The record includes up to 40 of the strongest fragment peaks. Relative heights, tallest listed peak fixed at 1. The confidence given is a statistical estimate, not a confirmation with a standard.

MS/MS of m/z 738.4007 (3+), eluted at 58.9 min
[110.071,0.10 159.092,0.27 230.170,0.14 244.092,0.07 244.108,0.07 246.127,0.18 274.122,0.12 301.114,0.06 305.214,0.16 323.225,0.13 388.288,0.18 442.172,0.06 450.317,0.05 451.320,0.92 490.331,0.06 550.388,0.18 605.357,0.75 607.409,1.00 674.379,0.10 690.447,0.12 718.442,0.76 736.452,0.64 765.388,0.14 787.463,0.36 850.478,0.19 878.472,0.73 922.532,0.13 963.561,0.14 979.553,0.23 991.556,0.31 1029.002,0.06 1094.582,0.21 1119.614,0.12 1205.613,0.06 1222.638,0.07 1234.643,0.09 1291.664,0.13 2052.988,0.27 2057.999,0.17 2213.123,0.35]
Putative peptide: K[TMTpro]GDIC[Carbamidomethyl]IQDGWEGVK[TMTpro]
Estimated probability: 0.95
Alternative assignments: none
Mods: a TMTpro tag on K1, carbamidomethylation on C5 and a TMTpro tag on K14
Molecular formula: C85[13C]14H159N21[15N]4O29S
Precursor error: -0.2 ppm
Peaks accounted for:
[110.071,0.10(none) 159.092,0.27(imm. W) 230.170,0.14(none) 244.092,0.07(internal-QD) 244.108,0.07(internal-GW) 246.127,0.18(internal-IC[Carbamidomethyl]-CO) 274.122,0.12(internal-IC[Carbamidomethyl]) 301.114,0.06(internal-QDG) 305.214,0.16(tag ion) 323.225,0.13(none) 388.288,0.18(none) 442.172,0.06(none) 450.317,0.05(none) 451.320,0.92(y_1) 490.331,0.06(b_2) 550.388,0.18(y_2) 605.357,0.75(b_3) 607.409,1.00(y_3) 674.379,0.10(none) 690.447,0.12(a_4) 718.442,0.76(b_4) 736.452,0.64(y_4) 765.388,0.14(none) 787.463,0.36(none) 850.478,0.19(a_5) 878.472,0.73(b_5) 922.532,0.13(y_5) 963.561,0.14(a_6) 979.553,0.23(y_6) 991.556,0.31(b_6) 1029.002,0.06(none) 1094.582,0.21(y_7) 1119.614,0.12(b_7) 1205.613,0.06(y_8-NH3) 1222.638,0.07(y_8) 1234.643,0.09(b_8) 1291.664,0.13(b_9) 2052.988,0.27(none) 2057.999,0.17(none) 2213.123,0.35(none)]

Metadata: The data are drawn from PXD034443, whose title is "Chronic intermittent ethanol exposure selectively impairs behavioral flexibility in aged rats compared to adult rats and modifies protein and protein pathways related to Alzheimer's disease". In terms of species, the sample is from Rattus norvegicus. The sample: material: hippocampus; time: young adult (8 weeks old at start); tmt mix: ethanol gavage and water gavage rats; fraction: 21. Peptides were generated by digestion with trypsin. Measurements were performed with Q Exactive HF as the instrument.